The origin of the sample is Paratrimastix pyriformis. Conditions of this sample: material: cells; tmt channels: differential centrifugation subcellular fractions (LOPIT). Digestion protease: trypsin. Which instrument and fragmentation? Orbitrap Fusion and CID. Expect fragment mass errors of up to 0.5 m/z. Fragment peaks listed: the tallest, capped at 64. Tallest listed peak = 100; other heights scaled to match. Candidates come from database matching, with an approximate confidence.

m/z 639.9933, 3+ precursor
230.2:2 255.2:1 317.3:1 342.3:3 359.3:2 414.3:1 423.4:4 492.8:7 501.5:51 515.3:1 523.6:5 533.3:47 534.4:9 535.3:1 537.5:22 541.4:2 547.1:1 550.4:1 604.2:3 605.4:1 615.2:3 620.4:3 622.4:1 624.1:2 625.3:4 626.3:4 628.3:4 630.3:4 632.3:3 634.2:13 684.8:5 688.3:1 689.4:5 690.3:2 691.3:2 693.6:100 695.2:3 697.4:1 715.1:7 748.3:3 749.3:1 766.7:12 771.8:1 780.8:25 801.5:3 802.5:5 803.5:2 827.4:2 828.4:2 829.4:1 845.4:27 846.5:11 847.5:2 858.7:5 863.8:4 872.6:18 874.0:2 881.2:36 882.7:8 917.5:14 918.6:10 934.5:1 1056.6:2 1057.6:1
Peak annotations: 359.3 (y3 +PSR); 604.2 (y6 +GGM); 748.3 (y8 +GS); 845.4 (y9 +P); 423.4 (y9^2); 501.5 (y10^2 +R); 693.6 (y14^2); 801.5 (y16^2 +TD); 533.3 (b3 +[+229.1629]-STD); 632.3 (b4 +V); 689.4 (b5 +G); 802.5 (b6 +L); 917.5 (b7 +D); 537.5 (b8^2 +R); 715.1 (b13^2); 780.8 (b14^2 +M); 872.6 (b16^2 +PS); 342.3 (y3-NH3); 634.2 (precursor-H2O^3); 534.4 (b3 isotope); 605.4 (y6 isotope); 690.3 (b5 isotope); 749.3 (y8 isotope); 803.5 (b6 isotope); 846.5 (y9 isotope); 918.6 (b7 isotope)
Assignment: [+229.1629]-STDVGLDRPGSGGMPSR
Est. probability: 99%
Theoretical neutral mass: 1916.9577 Da; Intensity explained: 74%; Cleavages seen: 12 of 16; Protein: Syntaxin of plants SYP7 (PAPYR_77, A0ABQ8UWP0); Protein positions: 180-196; Order taken from the database: T2-D3, G10-S11, P15-S16